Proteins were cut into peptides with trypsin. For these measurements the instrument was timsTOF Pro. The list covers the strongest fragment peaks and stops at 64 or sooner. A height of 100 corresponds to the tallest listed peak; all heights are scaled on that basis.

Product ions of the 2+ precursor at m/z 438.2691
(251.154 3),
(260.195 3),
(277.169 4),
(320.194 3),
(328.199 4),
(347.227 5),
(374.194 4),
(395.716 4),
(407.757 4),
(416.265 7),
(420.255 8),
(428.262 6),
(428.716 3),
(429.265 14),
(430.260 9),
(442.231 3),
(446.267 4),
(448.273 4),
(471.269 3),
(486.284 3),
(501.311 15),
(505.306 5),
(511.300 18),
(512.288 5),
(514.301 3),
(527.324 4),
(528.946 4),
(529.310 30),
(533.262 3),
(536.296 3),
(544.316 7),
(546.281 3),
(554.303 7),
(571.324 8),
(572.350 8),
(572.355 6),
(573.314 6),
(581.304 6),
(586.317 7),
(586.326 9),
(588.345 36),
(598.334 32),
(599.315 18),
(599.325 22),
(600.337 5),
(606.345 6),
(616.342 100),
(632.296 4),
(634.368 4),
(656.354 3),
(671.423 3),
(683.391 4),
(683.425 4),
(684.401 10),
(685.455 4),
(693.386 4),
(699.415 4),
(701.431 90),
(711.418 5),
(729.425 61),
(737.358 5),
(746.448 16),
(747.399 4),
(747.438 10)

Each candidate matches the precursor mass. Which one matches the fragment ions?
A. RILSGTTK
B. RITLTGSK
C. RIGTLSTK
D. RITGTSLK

Which one? D, RITGTSLK.

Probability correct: 0.99
Ions assigned:
- 260.195: y2
- 347.227: y3
- 428.262: b4
- 429.265: prec-H2O++
- 430.260: y4-H2O
- 448.273: y4
- 501.311: a5
- 511.300: b5-H2O
- 512.288: b5-NH3
- 529.310: b5
- 588.345: a6
- 598.334: b6-H2O
- 599.315: b6-NH3
- 606.345: y6
- 616.342: b6
- 701.431: a7
- 711.418: b7-H2O
- 729.425: b7